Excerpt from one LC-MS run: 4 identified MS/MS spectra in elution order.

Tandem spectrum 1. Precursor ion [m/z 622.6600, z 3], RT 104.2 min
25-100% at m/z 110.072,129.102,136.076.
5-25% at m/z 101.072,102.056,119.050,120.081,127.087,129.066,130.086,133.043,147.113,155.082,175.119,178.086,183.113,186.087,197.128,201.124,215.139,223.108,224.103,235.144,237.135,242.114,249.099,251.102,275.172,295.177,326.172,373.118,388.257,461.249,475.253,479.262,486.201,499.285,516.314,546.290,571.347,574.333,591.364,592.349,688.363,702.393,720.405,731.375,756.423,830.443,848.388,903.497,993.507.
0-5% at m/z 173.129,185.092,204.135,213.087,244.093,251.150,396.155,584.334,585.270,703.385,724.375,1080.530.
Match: EIVHIQIGQC(cam)GN(deam)QIGAK
ID confidence: 85%
Other contenders: none
PTMs: carbamidomethylation on C10 and deamidation on N12
Precursor mass error: +6.2 ppm
Protein: Tubulin beta-1 chain (TUBB1, Q9H4B7)
Species: Homo sapiens
Matched peaks:
* 101.072 = immonium Q
* 102.056 = a1
* 110.072 = immonium H
* 129.102 = y1-H2O
* 130.086 = y1-NH3
* 133.043 = immonium C(cam)
* 147.113 = y1
* 201.124 = y2-NH3
* 215.139 = a2
* 275.172 = y3
* 388.257 = y4
* 461.249 = b4-H2O
* 479.262 = b4
* 499.285 = y5-NH3
* 516.314 = y5
* 574.333 = b5-H2O
* 592.349 = b5
* 688.363 = y7
* 702.393 = b6-H2O
* 720.405 = b6
* 848.388 = y8

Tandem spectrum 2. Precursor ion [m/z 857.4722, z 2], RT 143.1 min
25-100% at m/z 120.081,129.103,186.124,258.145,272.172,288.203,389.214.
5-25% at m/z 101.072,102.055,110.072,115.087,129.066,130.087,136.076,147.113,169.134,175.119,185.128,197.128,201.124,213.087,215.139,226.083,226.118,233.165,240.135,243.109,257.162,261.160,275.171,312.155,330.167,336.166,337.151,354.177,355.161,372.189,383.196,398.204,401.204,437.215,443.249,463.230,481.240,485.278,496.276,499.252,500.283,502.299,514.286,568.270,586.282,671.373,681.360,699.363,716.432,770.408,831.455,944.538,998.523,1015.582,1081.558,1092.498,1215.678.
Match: (pyro)-QTGKTSIAIDTIINQK
ID confidence: 99%
Other contenders: none
PTMs: cyclisation to pyroglutamate on the N-terminus
Precursor mass error: -0.6 ppm
Protein: ATP synthase F(1) complex subunit alpha, mitochondrial (ATP5F1A, P25705)
Species: Homo sapiens
Matched peaks:
* 101.072 = immonium Q
* 129.103 = y1-H2O
* 130.087 = y1-NH3
* 147.113 = y1
* 213.087 = b2
* 257.162 = y2-H2O
* 258.145 = y2-NH3
* 275.171 = y2
* 312.155 = internal IDT-H2O
* 330.167 = internal IDT
* 372.189 = y3-NH3
* 389.214 = y3
* 398.204 = b4
* 401.204 = internal AIDT
* 443.249 = internal IDTI
* 481.240 = b5-H2O
* 485.278 = y4-NH3
* 499.252 = b5
* 502.299 = y4
* 568.270 = b6-H2O
* 586.282 = b6
* 671.373 = a7
* 681.360 = b7-H2O
* 699.363 = b7
* 716.432 = y6
* 770.408 = b8
* 831.455 = y7
* 944.538 = y8
* 998.523 = b10
* 1015.582 = y9
* 1081.558 = b11-H2O
* 1215.678 = y11

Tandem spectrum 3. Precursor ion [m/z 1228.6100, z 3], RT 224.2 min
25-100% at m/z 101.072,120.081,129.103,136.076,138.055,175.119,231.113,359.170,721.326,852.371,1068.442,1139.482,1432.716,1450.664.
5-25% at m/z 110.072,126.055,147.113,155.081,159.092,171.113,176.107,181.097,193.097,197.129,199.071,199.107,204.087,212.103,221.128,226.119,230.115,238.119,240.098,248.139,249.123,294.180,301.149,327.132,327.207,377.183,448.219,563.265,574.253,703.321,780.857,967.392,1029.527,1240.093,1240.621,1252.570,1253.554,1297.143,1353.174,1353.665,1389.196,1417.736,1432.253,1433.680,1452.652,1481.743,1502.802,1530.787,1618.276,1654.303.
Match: FTQAGSEVSALLGRIPSAVGYQ(deam)PTLATDMGTMQER
ID confidence: 98%
Other contenders: none
PTMs: deamidation on Q22
Precursor mass error: +3.0 ppm
Protein: ATP synthase F(1) complex subunit beta, mitochondrial (ATP5F1B, P06576)
Species: Homo sapiens
Matched peaks:
* 101.072 = immonium Q
* 120.081 = immonium F
* 136.076 = immonium Y
* 171.113 = internal LG
* 175.119 = y1
* 181.097 = internal PT-H2O
* 199.107 = internal PT
* 212.103 = internal TQ-H2O
* 221.128 = a2
* 230.115 = internal TQ
* 231.113 = b2-H2O
* 249.123 = b2
* 301.149 = internal TQA
* 359.170 = b3-H2O
* 377.183 = b3
* 448.219 = b4
* 563.265 = y4
* 574.253 = b6-H2O
* 703.321 = y6-H2O
* 721.326 = b7
* 852.371 = y7
* 967.392 = y8
* 1068.442 = y9
* 1139.482 = y10
* 1252.570 = y11
* 1297.143 = y24²⁺
* 1353.665 = y25²⁺
* 1389.196 = y26²⁺
* 1417.736 = b14
* 1432.716 = y27²⁺
* 1450.664 = y13
* 1618.276 = b32-NH3²⁺
* 1654.303 = y32²⁺

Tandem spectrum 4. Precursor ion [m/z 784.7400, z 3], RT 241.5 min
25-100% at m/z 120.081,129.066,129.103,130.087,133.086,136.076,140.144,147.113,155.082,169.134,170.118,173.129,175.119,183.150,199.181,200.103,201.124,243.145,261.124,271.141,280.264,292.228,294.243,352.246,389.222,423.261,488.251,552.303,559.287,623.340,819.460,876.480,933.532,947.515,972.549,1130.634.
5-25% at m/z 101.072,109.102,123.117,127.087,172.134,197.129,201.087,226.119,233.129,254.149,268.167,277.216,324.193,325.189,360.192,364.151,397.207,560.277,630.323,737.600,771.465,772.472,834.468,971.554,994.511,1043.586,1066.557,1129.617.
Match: AGAAPYVQ(deam)AFDSLLAGPVAEYLK
ID confidence: 85%
Other contenders: AGAAPYVQAFDSLLAGPVAEYLK picked at isotope +1 (15%)
The 1 Da shift has two readings: isotope or deamidation.
PTMs: deamidation on Q8
Precursor mass error: -2.9 ppm
Protein: Adenylyl cyclase-associated protein 1 (CAP1, Q01518)
Species: Homo sapiens
Matched peaks (first sequence):
* 101.072 = a2
* 120.081 = immonium F
* 129.066 = b2
* 129.103 = y1-H2O
* 130.087 = y1-NH3
* 136.076 = immonium Y
* 147.113 = y1
* 200.103 = b3
* 226.119 = internal AGP
* 243.145 = a4
* 254.149 = internal GPV
* 268.167 = internal PVA
* 271.141 = b4
* 325.189 = internal AGPV
* 360.192 = internal PYV
* 364.151 = internal AEY
* 397.207 = internal PVAE
* 423.261 = y3
* 552.303 = y4
* 623.340 = y5
* 630.323 = b7
* 819.460 = y7
* 876.480 = y8
* 947.515 = y9
* 1043.586 = y10-NH3

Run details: The sample was taken from Homo sapiens. Sample details: material: peripheral blood mononuclear cells; treatment: inflammatory stimulation; extract: cytoplasmic protein fraction; method: Q Exactive, shotgun LC-MS/MS. The protease used was trypsin. The fragmentation method was HCD.